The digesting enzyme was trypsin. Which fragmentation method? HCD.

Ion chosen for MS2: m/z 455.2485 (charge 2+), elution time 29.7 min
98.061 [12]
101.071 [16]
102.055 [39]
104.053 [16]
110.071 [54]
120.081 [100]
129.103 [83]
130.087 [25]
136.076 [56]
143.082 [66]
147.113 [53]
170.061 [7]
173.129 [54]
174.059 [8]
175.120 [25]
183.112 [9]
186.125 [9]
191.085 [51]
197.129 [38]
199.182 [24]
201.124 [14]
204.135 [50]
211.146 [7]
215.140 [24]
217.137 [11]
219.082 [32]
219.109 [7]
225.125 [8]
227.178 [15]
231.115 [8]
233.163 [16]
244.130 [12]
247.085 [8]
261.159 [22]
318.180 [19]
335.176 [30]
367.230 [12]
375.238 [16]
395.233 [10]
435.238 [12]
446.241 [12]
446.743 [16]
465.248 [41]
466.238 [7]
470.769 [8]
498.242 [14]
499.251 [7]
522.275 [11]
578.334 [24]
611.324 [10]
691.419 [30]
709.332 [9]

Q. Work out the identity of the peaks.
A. 147.113 -> y_1, 261.159 -> y_2, 318.180 -> y_3, 465.248 -> y_4, 578.334 -> y_5, 691.419 -> y_6, 219.082 -> b_2, 129.103 -> y_1-H2O, 130.087 -> y_1-NH3, 244.130 -> y_2-NH3, 191.085 -> a_2, 446.241 -> p-H2O(2+), 104.053 -> Imm-M, 120.081 -> Imm-F

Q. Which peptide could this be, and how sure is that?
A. SMILFGNK
Certainty: confident

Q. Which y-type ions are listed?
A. y1, y2, y3, y4, y5 and y6.

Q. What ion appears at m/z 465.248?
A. The peak at m/z 465.248 comes from y_4, that is, the last 4 residues (FGNK), charge 1+.